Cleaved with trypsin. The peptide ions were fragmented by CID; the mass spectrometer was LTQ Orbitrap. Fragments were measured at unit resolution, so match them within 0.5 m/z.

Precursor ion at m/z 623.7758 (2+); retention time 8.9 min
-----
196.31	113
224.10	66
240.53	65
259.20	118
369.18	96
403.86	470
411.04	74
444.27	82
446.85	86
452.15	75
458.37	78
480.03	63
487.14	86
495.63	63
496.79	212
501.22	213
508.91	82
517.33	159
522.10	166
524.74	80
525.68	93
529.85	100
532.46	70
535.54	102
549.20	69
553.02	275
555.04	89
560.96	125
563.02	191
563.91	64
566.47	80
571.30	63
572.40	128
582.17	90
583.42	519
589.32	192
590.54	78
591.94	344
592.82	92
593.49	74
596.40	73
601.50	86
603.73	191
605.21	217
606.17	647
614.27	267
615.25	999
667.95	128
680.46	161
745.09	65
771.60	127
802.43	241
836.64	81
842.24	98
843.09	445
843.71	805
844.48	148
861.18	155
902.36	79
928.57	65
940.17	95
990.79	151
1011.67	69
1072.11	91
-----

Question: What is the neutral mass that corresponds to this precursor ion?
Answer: Result 1245.537 Da; calc: (m/z − 1.00728) × 2.

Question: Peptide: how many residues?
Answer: 11 residues.

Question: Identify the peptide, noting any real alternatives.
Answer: AANM[+15.9949]PNDNIDR (firm)

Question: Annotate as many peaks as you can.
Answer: 517.33 y4; 843.71 y7; 495.63 y8 2+; 553.02 y9 2+; 501.22 b5

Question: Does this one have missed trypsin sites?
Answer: None present.